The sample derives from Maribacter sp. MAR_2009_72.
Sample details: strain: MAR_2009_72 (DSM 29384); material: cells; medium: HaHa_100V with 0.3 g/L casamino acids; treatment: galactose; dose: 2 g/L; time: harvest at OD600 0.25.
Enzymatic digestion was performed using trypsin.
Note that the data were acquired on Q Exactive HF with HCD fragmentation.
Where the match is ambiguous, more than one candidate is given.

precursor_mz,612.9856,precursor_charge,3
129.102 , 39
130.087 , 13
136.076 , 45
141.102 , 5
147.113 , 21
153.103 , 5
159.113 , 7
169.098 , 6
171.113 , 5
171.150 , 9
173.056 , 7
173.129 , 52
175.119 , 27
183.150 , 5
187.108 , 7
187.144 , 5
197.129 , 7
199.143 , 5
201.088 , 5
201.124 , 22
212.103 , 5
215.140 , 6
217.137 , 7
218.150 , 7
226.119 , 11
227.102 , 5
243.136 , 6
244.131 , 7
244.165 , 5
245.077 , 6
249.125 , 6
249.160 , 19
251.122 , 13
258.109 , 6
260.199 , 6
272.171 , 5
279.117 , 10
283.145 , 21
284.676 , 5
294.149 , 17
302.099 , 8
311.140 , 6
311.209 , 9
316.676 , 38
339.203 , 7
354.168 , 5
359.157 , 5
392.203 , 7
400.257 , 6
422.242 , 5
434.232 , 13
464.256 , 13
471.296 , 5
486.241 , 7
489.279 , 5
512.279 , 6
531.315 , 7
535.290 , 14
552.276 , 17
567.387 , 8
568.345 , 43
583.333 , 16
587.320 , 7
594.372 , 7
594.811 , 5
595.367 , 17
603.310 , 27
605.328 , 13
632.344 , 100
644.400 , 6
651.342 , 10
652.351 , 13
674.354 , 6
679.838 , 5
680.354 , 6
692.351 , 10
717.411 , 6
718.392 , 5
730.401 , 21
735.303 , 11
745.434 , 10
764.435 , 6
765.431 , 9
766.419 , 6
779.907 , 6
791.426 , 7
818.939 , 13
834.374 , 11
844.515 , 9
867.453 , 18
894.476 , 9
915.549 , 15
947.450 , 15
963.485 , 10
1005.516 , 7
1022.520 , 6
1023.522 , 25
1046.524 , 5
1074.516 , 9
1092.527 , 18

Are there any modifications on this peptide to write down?
The answer is yes: oxidation on M16.

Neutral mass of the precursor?
With 1.00728 as the proton mass, (m/z − 1.00728) × 3 = 1835.935 Da.

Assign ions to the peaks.
- 147.113: y1 +K
- 294.149: y2 +M(+15.99)
- 464.256: y4 +GI
- 535.290: y5 +A
- 632.344: y6 +P
- 316.676: y6++
- 745.434: y7 +L
- 1046.524: y10 +GDE
- 244.131: b2 +DK
- 605.328: b5 +FTI
- 692.351: b6 +S
- 791.426: b7 +V
- 963.485: b9 +GD
- 1092.527: b10 +E
- 603.310: b11++ +L
- 129.102: y1-H2O
- 130.087: y1-NH3
- 400.257: y4-CH4SO
- 471.296: y5-CH4SO
- 568.345: y6-CH4SO
- 284.676: y6-CH4SO++
- 486.241: y9-H2O++
- 226.119: b2-H2O
- 227.102: b2-NH3
- 587.320: b5-H2O
- 674.354: b6-H2O
- 1074.516: b10-H2O
- 302.099: int GDE
- 339.203: int LPAG
- 359.157: int SVGD

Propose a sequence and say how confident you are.
DKFTISVGDELPAGIM(+15.99)K
ID confidence: 99%

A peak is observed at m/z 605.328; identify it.
m/z 605.328 = b5; the first 5 residues (DKFTI), charge 1+.